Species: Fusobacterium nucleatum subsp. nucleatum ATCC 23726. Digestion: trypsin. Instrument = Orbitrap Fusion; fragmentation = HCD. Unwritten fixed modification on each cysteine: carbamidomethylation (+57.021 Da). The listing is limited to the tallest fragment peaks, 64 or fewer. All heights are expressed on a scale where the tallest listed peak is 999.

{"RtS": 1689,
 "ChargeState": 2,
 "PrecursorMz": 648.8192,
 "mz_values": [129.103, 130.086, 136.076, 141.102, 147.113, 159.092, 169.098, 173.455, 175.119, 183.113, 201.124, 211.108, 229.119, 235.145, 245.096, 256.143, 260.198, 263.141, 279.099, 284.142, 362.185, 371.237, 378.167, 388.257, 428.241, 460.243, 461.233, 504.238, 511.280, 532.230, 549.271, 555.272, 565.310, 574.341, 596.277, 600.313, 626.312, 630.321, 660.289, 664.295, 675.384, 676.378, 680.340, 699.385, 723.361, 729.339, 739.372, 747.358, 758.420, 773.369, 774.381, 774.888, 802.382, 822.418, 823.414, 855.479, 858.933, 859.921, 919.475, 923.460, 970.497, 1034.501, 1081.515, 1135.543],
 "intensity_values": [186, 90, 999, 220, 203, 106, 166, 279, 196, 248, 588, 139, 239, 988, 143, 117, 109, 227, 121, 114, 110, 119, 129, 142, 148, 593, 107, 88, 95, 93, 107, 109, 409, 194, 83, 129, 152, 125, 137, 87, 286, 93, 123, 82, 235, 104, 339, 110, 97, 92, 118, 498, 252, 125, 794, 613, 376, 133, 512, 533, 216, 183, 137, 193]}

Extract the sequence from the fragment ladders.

Precursor m/z = 648.8192, charge = 2+, neutral mass = 1295.624 Da.

With water plus a proton (19.018) as the starting point, the y ladder from the C-terminus reads:
y1 147.113: +128.095 = K
y2 260.198: +113.085 = L/I
y3 388.257: +128.059 = Q
y4 574.341: +186.084 = W
y5 675.384: +101.043 = T
y6 822.418: +147.034 = M(+15.99)
y7 919.475: +97.057 = P
y8 1034.501: +115.026 = D
The last y ion falls 262.13 short of MH+, which corresponds to possibly V + Y

b series from the N-terminal end, starting value H+ (1.007):
b2 263.141: +262.134 = possibly V + Y
b3 378.167: +115.026 = D

These steps get as far as [262.134 Da]DPM[+15.9949]TWQLK, leaving the gaps open. Each L may be isoleucine.

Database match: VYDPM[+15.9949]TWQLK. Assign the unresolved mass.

262.134: VY, 262.132 by calculation
Calculated mass 1295.622 Da; observed 1295.624 Da.

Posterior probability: 99%
Peak identities: 136.076 = imm. Y, 235.145 = a2, 855.479 = y7-CH4SO, 460.243 = y7²⁺, 919.475 = y7, 675.384 = y5, 263.141 = b2, 970.497 = y8-CH4SO, 147.113 = y1, 574.341 = y4, 129.103 = y1-H2O, 1034.501 = y8, 428.241 = y7-CH4SO²⁺, 388.257 = y3, 378.167 = b3, 822.418 = y6, 260.198 = y2, 159.092 = imm. W, 758.420 = y6-CH4SO, 773.369 = internal-PM[+15.9949]TWQL, 130.086 = y1-NH3